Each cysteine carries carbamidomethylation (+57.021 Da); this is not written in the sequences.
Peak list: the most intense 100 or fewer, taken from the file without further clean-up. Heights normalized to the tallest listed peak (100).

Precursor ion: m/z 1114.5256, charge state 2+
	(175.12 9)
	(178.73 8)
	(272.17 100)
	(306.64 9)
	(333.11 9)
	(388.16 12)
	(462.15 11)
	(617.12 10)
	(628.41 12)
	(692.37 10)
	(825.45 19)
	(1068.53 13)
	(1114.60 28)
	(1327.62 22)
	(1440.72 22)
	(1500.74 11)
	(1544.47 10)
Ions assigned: y1 at 175.12, y2 at 272.17, y7 at 825.45, y9 at 1068.53, y11 at 1327.62, y12 at 1440.72, b3 at 388.16
Putative IDs: {"NLCWDVLCVDQPLVEDPR": 0.90}
Mass error: -1.6 ppm
Intensity explained: 62%
Bond coverage: 7 of 17
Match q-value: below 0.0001
Protein match: Lysosomal alpha-mannosidase (MAN2B1, O00754)
Protein positions: 266-283
Taxon: Homo sapiens
Observed mass: 2227.037 Da

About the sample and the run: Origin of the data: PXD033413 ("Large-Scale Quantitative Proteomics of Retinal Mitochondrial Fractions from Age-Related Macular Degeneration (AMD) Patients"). This one is from Homo sapiens. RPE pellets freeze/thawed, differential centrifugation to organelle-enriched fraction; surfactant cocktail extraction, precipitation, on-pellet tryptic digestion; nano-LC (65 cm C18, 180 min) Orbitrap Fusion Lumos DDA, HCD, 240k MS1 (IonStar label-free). Proteolysis was carried out with trypsin. Data were collected on Orbitrap Fusion Lumos.